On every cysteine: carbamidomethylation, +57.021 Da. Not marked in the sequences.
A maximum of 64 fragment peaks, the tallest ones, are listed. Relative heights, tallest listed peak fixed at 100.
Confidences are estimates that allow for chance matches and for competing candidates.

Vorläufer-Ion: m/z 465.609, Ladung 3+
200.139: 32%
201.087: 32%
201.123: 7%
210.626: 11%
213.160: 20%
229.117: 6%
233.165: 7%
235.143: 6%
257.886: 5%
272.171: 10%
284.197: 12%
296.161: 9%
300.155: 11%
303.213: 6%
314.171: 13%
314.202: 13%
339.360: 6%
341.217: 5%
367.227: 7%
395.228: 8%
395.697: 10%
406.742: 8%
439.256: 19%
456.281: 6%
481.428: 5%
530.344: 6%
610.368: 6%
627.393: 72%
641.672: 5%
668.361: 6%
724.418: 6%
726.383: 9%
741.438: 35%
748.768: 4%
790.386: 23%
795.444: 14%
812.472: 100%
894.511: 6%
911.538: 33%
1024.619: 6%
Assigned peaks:
200.139  y3-NH3^2
201.087  int EA
201.123  int VE-CO
213.160  int LV
229.117  int VE
284.197  int ALV
296.161  int EAL-H2O
300.155  b3
303.213  y2
314.171  int EAL
314.202  y5^2
406.742  y7^2
456.281  y8^2
530.344  y4
610.368  y5-NH3
627.393  y5
724.418  y6-NH3
741.438  y6
795.444  y7-NH3
812.472  y7
894.511  y8-NH3
911.538  y8
1024.619  y9
Peptide candidates:
  AVEALVANPNIKR 98%
Modified residues: none; Formula: C61H107N19O18; Calculated mass: 1393.8041 Da; Intensity explained: 76%; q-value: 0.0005; Residues the ladder does not order: A1-E3, N10-I11, K12-R13

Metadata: The study's record names Synechococcus sp. and Picosynechococcus sp. PCC 7002. The sample: strain: PCC 7002; material: cells; medium: A+ medium, 37 °C, continuous light; treatment: biotin-phenol 2.5 mM 30 min then H2O2 10 mM 1 min (APEX2 labelling); extract: streptavidin enrichment of biotinylated proteins, on-bead trypsin digest. The protein sample was treated with trypsin for digestion. MS/MS acquired on Q Exactive HF-X. These are deconvoluted peaks, so an ion of higher charge, the precursor included, can appear at its 1+ m/z.